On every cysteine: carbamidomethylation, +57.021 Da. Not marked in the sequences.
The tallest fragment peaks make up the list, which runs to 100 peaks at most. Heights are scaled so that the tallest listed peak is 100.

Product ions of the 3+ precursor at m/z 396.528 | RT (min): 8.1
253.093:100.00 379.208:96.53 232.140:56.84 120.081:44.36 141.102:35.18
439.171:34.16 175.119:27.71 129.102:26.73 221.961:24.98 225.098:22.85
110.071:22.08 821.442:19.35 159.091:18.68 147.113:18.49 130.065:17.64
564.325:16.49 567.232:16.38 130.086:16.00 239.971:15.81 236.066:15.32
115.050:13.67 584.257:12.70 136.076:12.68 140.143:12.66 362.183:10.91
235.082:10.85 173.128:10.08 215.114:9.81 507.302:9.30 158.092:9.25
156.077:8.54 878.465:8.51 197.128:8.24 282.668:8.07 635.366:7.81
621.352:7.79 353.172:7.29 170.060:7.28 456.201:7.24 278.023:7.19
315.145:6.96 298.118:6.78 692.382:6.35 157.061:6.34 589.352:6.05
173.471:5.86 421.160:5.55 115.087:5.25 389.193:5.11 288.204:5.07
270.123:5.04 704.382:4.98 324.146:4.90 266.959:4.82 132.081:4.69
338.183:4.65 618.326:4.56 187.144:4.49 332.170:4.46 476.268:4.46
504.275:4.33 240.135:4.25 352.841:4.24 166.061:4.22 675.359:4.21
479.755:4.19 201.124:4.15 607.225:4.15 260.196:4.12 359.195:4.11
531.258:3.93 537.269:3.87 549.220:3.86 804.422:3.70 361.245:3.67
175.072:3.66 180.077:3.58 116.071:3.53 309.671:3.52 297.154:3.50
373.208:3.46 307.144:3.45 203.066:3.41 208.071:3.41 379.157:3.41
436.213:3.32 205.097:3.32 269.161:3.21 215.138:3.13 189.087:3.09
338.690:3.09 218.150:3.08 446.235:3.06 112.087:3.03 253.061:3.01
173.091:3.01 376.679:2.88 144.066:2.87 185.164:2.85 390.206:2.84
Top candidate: DHWQK[GG]FGR
Estimated confidence: near certain
Mods: a diglycine remnant of ubiquitin on K5; Chemical formula: C53H74N18O14; Calculated mass: 1186.5632 Da; Intensity explained: 48%; Protein: Phosphoglucomutase-1 (Pgm1, Q9D0F9); Protein's organism: Mus musculus; Measured neutral mass: 1186.562 Da; Stretches of unproven order: D1-H2
Peaks accounted for:
* 110.07 = imm(H)
* 112.09 = imm(R-NH3)
* 120.08 = imm(F)
* 158.09 = y(1)-NH3
* 159.09 = imm(W)
* 175.12 = y(1)
* 205.10 = FG internal
* 215.11 = y(2)-NH3
* 225.10 = a(2)
* 232.14 = y(2)
* 235.08 = b(2)-H2O
* 253.09 = b(2)
* 315.15 = WQ internal
* 324.15 = HW internal
* 362.18 = y(3)-NH3
* 379.21 = y(3)
* 421.16 = b(3)-H2O
* 439.17 = b(3)
* 549.22 = b(4)-H2O
* 567.23 = b(4)
* 621.35 = y(4)

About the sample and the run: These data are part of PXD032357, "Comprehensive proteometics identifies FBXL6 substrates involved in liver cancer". The sample comes from Mus musculus. Recorded for this sample: material: liver tissue; health: hepatocellular carcinoma. enzyme=trypsin. The instrument in this experiment was Orbitrap Fusion; ions were fragmented by HCD.